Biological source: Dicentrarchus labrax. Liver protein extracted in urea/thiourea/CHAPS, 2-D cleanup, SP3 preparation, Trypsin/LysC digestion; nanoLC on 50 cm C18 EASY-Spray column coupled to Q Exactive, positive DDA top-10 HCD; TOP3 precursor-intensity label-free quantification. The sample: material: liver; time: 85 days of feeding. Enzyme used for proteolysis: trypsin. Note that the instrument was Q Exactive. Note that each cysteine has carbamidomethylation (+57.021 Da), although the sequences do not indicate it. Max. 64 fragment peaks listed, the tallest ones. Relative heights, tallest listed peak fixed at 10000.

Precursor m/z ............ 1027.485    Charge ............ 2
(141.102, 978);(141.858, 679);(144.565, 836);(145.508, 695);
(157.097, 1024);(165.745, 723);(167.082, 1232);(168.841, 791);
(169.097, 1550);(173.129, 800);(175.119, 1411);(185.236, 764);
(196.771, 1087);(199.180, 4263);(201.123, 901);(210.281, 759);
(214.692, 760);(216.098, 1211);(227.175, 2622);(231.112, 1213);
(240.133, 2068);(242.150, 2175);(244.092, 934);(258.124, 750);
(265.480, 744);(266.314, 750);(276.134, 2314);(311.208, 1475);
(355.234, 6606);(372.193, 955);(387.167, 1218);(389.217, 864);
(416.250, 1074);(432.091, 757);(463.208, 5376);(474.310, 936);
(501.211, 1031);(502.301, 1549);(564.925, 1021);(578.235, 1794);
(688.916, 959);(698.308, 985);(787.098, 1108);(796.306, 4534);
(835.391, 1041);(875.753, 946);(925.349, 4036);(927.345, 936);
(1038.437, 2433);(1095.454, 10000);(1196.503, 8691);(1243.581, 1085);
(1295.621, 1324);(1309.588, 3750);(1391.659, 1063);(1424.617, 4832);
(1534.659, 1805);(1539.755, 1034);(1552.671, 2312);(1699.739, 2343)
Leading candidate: LLQFQDLTGLESMDQCR, near certain
Intensity explained: 67%
Cleavages seen: 13 of 16
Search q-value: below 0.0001
Precursor neutral mass: 2052.955 Da
Residues whose order the peaks leave open: S12-M13, Q15-C16
Matched peaks: 175.12 (y1), 199.18 (a2), 216.10 (int QD-CO), 227.18 (b2), 242.15 (int LQ), 244.09 (int QD), 276.13 (int QF), 355.23 (b3), 389.22 (int LQF), 463.21 (y3), 474.31 (a4), 502.30 (b4), 578.24 (y4), 796.31 (y6), 925.35 (y7), 1038.44 (y8), 1095.45 (y9), 1196.50 (y10), 1309.59 (y11), 1424.62 (y12), 1534.66 (y13-H2O), 1552.67 (y13), 1699.74 (y14)